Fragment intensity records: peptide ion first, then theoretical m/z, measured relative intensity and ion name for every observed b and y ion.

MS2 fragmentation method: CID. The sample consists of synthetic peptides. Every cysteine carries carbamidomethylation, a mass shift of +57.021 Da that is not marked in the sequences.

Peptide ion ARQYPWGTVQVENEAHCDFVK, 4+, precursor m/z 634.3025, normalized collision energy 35
- 228.146 [1] "b2"
- 246.181 [2] "y2"
- 260.137 [1] "b4^2"
- 308.664 [7] "b5^2"
- 356.204 [3] "b3"
- 393.250 [3] "y3"
- 401.703 [14] "b6^2"
- 403.187 [2] "y6^2"
- 430.214 [4] "b7^2"
- 438.705 [4] "y7^2"
- 480.738 [12] "b8^2"
- 492.558 [9] "y12^3"
- 503.227 [3] "y8^2"
- 508.277 [3] "y4"
- 519.267 [21] "b4"
- 525.580 [7] "y13^3"
- 530.272 [27] "b9^2"
- 559.263 [8] "y14^3"
- 560.248 [6] "y9^2"
- 578.270 [14] "y15^3"
- 594.301 [12] "b10^2"
- 616.320 [22] "b5"
- 622.968 [4] "b16^3"
- 624.769 [54] "y10^2"
- 643.836 [2] "b11^2"
- 668.307 [3] "y5"
- 672.648 [11] "y17^3"
- 674.304 [31] "y11^2"
- 676.311 [2] "b17^3"
- 708.357 [4] "b12^2"
- 714.653 [2] "b18^3"
- 727.002 [2] "y18^3"
- 738.333 [100] "y12^2"
- 763.676 [2] "b19^3"
- 765.378 [2] "b13^2"
- 769.688 [2] "y19^3"
- 787.867 [20] "y13^2"
- 796.699 [2] "b20^3"
- 802.399 [15] "b6"
- 805.366 [2] "y6"
- 821.722 [7] "y20^3"
- 829.900 [5] "b14^2"
- 838.391 [9] "y14^2"
- 859.421 [13] "b7"
- 865.418 [2] "b15^2"
- 866.902 [39] "y15^2"
- 876.403 [1] "y7"
- 959.941 [3] "y16^2"
- 960.469 [7] "b8"
- 1059.537 [2] "b9"

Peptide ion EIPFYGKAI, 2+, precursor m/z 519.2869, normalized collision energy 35
- 203.139 [1] "y2"
- 243.134 [19] "b2"
- 388.255 [21] "y4"
- 398.224 [100] "y7^2"
- 418.221 [3] "b7^2"
- 453.740 [3] "b8^2"
- 454.766 [3] "y8^2"
- 487.255 [3] "b4"
- 551.319 [5] "y5"
- 698.387 [2] "y6"
- 795.440 [45] "y7"
- 906.472 [2] "b8"

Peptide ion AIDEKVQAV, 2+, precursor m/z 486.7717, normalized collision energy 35
- 185.128 [23] "b2"
- 189.123 [11] "y2"
- 300.155 [8] "b3"
- 317.182 [4] "y3"
- 392.714 [2] "b7^2"
- 394.711 [4] "y7^2"
- 416.250 [3] "y4"
- 428.232 [52] "b8^2"
- 451.253 [4] "y8^2"
- 544.345 [7] "y5"
- 557.293 [3] "b5"
- 656.361 [7] "b6"
- 673.388 [10] "y6"
- 784.420 [25] "b7"
- 788.415 [100] "y7"
- 855.457 [16] "b8"

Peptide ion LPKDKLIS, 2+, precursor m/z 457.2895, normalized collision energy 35
- 211.144 [5] "b2"
- 219.134 [4] "y2"
- 227.637 [2] "b4^2"
- 291.684 [2] "b5^2"
- 339.239 [5] "b3"
- 348.226 [32] "b6^2"
- 352.221 [36] "y6^2"
- 400.747 [95] "y7^2"
- 404.768 [100] "b7^2"
- 575.340 [7] "y5"
- 582.361 [5] "b5"
- 695.445 [28] "b6"
- 703.435 [16] "y6"
- 800.488 [8] "y7"
- 808.529 [3] "b7"

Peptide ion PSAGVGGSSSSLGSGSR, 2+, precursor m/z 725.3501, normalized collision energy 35
- 256.129 [2] "b3"
- 313.151 [7] "b4"
- 319.172 [3] "y3"
- 406.204 [4] "y4"
- 412.219 [12] "b5"
- 463.226 [14] "y5"
- 469.241 [2] "b6"
- 526.262 [1] "b7"
- 569.278 [2] "y13^2"
- 576.310 [6] "y6"
- 597.789 [2] "y14^2"
- 613.294 [2] "b8"
- 633.308 [10] "y15^2"
- 663.342 [9] "y7"
- 676.824 [3] "y16^2"
- 700.326 [1] "b9"
- 750.374 [12] "y8"
- 837.406 [17] "y9"
- 924.438 [14] "y10"
- 981.460 [27] "y11"
- 987.474 [2] "b12"
- 1038.481 [100] "y12"
- 1137.549 [8] "y13"
- 1194.571 [13] "y14"
- 1265.608 [6] "y15"
- 1352.640 [2] "y16"

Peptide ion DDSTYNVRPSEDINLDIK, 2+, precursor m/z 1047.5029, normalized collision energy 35
- 375.224 [3] "y3"
- 488.308 [3] "y4"
- 602.351 [5] "y5"
- 696.247 [1] "b6"
- 699.883 [1] "y12^2"
- 715.435 [25] "y6"
- 746.831 [2] "b13^2"
- 756.904 [3] "y13^2"
- 795.316 [7] "b7"
- 803.853 [3] "b14^2"
- 830.462 [6] "y7"
- 838.436 [4] "y14^2"
- 860.395 [5] "b15^2"
- 888.960 [3] "y15^2"
- 917.908 [6] "b16^2"
- 932.476 [100] "y16^2"
- 951.417 [28] "b8"
- 974.450 [8] "b17^2"
- 989.989 [65] "y17^2"
- 1135.501 [1] "b10"
- 1143.589 [17] "y10"
- 1264.544 [11] "b11"
- 1299.690 [7] "y11"
- 1379.571 [38] "b12"
- 1398.759 [3] "y12"
- 1492.655 [13] "b13"
- 1512.802 [2] "y13"
- 1606.698 [7] "b14"
- 1675.865 [1] "y14"
- 1719.782 [13] "b15"
- 1834.809 [63] "b16"
- 1947.893 [9] "b17"

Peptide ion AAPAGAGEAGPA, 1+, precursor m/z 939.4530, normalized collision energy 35
- 315.166 [2] "y4"
- 368.193 [2] "b5"
- 439.230 [5] "b6"
- 496.251 [2] "b7"
- 501.230 [2] "y6"
- 572.267 [2] "y7"
- 625.294 [26] "b8"
- 629.289 [10] "y8"
- 696.331 [26] "b9"
- 700.326 [5] "y9"
- 753.353 [44] "b10"
- 797.379 [100] "y10"
- 850.405 [11] "b11"
- 868.416 [2] "y11"

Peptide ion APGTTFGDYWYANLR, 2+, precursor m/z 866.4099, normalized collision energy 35
- 288.203 [3] "y2"
- 327.166 [4] "b4"
- 402.246 [11] "y3"
- 428.214 [4] "b5"
- 473.283 [20] "y4"
- 550.762 [2] "y8^2"
- 575.282 [7] "b6"
- 579.272 [3] "y9^2"
- 632.304 [3] "b7"
- 636.346 [49] "y5"
- 652.807 [5] "y10^2"
- 703.330 [6] "y11^2"
- 747.331 [25] "b8"
- 753.854 [3] "y12^2"
- 782.365 [3] "y13^2"
- 822.426 [75] "y6"
- 830.891 [95] "y14^2"
- 910.394 [7] "b9"
- 985.489 [64] "y7"
- 1096.473 [8] "b10"
- 1100.516 [20] "y8"
- 1157.537 [100] "y9"
- 1259.537 [7] "b11"
- 1304.606 [57] "y10"
- 1330.574 [4] "b12"
- 1405.654 [34] "y11"
- 1444.617 [2] "b13"
- 1506.701 [4] "y12"
- 1557.701 [4] "b14"
- 1563.723 [13] "y13"

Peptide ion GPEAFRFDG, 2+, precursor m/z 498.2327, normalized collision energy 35
- 155.081 [16] "b2"
- 191.066 [5] "y2"
- 284.124 [26] "b3"
- 321.156 [2] "y5^2"
- 329.669 [4] "b6^2"
- 338.135 [11] "y3"
- 355.161 [25] "b4"
- 356.674 [7] "y6^2"
- 403.203 [5] "b7^2"
- 421.196 [4] "y7^2"
- 460.717 [69] "b8^2"
- 469.722 [40] "y8^2"
- 502.230 [4] "b5"
- 641.304 [100] "y5"
- 658.331 [38] "b6"
- 712.341 [93] "y6"
- 805.399 [16] "b7"
- 841.384 [39] "y7"

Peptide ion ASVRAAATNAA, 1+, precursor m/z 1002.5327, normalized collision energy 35
- 414.246 [24] "b4"
- 485.283 [4] "b5"
- 556.320 [8] "b6"
- 627.357 [4] "b7"
- 728.405 [22] "b8"
- 745.395 [18] "y8"
- 842.448 [37] "b9"
- 844.464 [17] "y9"
- 913.485 [47] "b10"
- 931.496 [100] "y10"

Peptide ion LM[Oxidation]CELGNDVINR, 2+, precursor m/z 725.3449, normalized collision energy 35
- 261.127 [10] "b2"
- 289.162 [17] "y2"
- 402.246 [27] "y3"
- 421.157 [6] "b3"
- 501.314 [19] "y4"
- 550.200 [19] "b4"
- 595.285 [12] "y10^2"
- 616.341 [16] "y5"
- 663.284 [25] "b5"
- 668.803 [17] "y11^2"
- 730.384 [6] "y6"
- 787.406 [100] "y7"
- 834.348 [5] "b7"
- 900.490 [43] "y8"
- 949.375 [8] "b8"
- 1029.532 [17] "y9"
- 1048.444 [11] "b9"
- 1161.528 [12] "b10"
- 1189.563 [67] "y10"
- 1275.571 [5] "b11"

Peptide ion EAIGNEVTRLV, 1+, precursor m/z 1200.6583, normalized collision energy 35
- 387.271 [1] "y3"
- 485.235 [2] "b5"
- 488.319 [5] "y4"
- 587.388 [22] "y5"
- 614.278 [2] "b6"
- 713.346 [4] "b7"
- 716.430 [4] "y6"
- 814.394 [2] "b8"
- 830.473 [4] "y7"
- 887.495 [7] "y8"
- 970.495 [50] "b9"
- 1000.579 [12] "y9"
- 1071.616 [100] "y10"
- 1083.579 [42] "b10"

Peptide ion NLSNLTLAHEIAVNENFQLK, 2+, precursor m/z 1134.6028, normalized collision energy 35
- 388.255 [4] "y3"
- 429.209 [7] "b4"
- 535.324 [11] "y4"
- 542.293 [17] "b5"
- 547.285 [7] "b10^2"
- 639.346 [7] "b12^2"
- 643.341 [11] "b6"
- 649.367 [22] "y5"
- 652.846 [7] "y11^2"
- 688.880 [17] "b13^2"
- 721.375 [9] "y12^2"
- 756.425 [15] "b7"
- 778.409 [15] "y6"
- 810.423 [22] "b15^2"
- 813.436 [9] "y14^2"
- 827.462 [7] "b8"
- 863.960 [17] "y15^2"
- 892.452 [78] "y7"
- 920.502 [4] "y16^2"
- 940.979 [7] "b17^2"
- 964.521 [41] "b9"
- 977.523 [22] "y17^2"
- 991.521 [46] "y8"
- 1021.039 [43] "y18^2"
- 1061.550 [28] "b19^2"
- 1062.558 [100] "y9"
- 1077.581 [26] "y19^2"
- 1093.564 [54] "b10"
- 1175.642 [37] "y10"
- 1206.648 [63] "b11"
- 1277.685 [46] "b12"
- 1304.684 [46] "y11"
- 1376.753 [65] "b13"
- 1441.743 [70] "y12"
- 1490.796 [17] "b14"
- 1512.781 [54] "y13"
- 1619.839 [24] "b15"
- 1625.865 [30] "y14"
- 1726.912 [13] "y15"
- 1733.882 [2] "b16"
- 1839.996 [4] "y16"
- 1880.950 [7] "b17"
- 1954.039 [2] "y17"

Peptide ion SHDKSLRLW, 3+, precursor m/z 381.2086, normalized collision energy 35
- 205.097 [36] "y1"
- 225.098 [100] "b2"
- 234.614 [16] "b4^2"
- 278.130 [18] "b5^2"
- 294.187 [5] "y4^2"
- 318.181 [14] "y2"
- 334.672 [9] "b6^2"
- 337.703 [30] "y5^2"
- 340.125 [45] "b3"
- 401.750 [36] "y6^2"
- 412.722 [32] "b7^2"
- 459.264 [91] "y7^2"
- 468.220 [82] "b4"
- 469.264 [95] "b8^2"
- 474.282 [79] "y3"
- 527.793 [32] "y8^2"
- 555.252 [2] "b5"
- 587.366 [46] "y4"
- 674.398 [39] "y5"